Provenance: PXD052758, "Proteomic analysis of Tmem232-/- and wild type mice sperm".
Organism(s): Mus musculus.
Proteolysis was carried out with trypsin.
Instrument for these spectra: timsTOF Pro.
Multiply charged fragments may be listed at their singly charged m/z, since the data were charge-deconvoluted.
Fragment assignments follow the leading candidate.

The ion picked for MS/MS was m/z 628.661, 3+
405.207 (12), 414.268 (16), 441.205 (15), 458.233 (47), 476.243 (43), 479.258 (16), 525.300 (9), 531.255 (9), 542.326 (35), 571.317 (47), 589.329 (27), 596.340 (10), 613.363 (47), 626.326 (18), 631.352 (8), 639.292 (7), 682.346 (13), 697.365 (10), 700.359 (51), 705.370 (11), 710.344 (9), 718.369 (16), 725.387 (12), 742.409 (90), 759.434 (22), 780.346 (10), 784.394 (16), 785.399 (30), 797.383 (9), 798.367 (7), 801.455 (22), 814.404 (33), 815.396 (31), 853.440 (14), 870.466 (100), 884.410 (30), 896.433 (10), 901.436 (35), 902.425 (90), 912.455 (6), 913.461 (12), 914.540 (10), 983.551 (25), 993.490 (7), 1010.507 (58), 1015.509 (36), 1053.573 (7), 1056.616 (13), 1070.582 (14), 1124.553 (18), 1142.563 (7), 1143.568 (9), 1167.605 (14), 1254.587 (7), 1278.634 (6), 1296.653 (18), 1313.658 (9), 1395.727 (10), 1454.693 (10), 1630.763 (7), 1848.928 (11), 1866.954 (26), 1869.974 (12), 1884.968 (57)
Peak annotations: none made
Best hit: none found